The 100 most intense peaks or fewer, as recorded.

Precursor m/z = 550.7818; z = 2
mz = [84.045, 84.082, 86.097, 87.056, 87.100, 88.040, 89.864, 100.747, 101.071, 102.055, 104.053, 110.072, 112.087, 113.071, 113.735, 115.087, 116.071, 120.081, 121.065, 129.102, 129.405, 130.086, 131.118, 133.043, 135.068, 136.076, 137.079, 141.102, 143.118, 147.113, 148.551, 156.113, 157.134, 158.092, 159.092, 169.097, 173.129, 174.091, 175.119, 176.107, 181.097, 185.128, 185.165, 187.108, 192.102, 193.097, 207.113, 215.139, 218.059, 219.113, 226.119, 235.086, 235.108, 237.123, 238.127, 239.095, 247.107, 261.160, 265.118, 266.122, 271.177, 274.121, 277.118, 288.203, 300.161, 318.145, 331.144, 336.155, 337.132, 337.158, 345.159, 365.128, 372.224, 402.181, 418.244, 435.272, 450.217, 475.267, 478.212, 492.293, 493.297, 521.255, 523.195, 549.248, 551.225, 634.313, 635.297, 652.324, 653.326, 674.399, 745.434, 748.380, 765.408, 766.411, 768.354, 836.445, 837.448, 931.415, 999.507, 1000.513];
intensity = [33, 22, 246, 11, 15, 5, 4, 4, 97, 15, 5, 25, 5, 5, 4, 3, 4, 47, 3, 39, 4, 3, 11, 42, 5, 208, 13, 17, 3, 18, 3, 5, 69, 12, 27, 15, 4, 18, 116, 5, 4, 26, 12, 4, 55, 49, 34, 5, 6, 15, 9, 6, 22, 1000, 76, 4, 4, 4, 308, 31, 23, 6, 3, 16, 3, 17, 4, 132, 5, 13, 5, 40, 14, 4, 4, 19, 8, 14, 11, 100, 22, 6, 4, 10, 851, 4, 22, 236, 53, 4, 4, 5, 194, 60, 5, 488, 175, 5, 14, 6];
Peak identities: 237.123: a2 | 836.445: y7 | 265.118: b2 | 86.097: Imm-L/I | 652.324: y5 | 136.076: Imm-Y | 765.408: y6 | 837.448: y7 M+1 | 336.155: b3 | 175.119: y1 | 492.293: y4 | 238.127: a2 M+1 | 157.134: internal AL-CO | 766.411: y6 M+1 | 653.326: y5 M+1 | 120.081: Imm-F | 133.043: Imm-C(cam) | 365.128: internal C[+57.0215]GF | 207.113: internal YA-CO | 266.122: b2 M+1 | 185.128: internal AL | 271.177: y2-NH3 | 635.297: y5-NH3 | 493.297: y4 M+1 | 235.108: internal YA | 435.272: y3 | 318.145: b3-H2O | 288.203: y2 | 87.100: Imm-L/I M+1 | 999.507: y8 | 475.267: y4-NH3 | 137.079: Imm-Y M+1 | 337.158: b3 M+1 | 158.092: y1-NH3 | 478.212: internal LC[+57.0215]GF | 218.059: internal C[+57.0215]G | 1000.513: y8 M+1 | 274.121: internal LC[+57.0215] | 748.380: y6-NH3 | 345.159: internal ALC[+57.0215] | 112.087: Imm-R-NH3 | 331.144: internal LC[+57.0215]G | 261.160: internal FI | 402.181: internal ALC[+57.0215]G | 418.244: y3-NH3 | 247.107: b2-H2O
Peptide candidates:
- TYALC[+57.0215]GFIR [0.99]
Mods: carbamidomethylation on C5 | Matched intensity: 72% | Measured neutral mass: 1099.549 Da

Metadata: Proteolysis: trypsin. Which instrument? Q Exactive.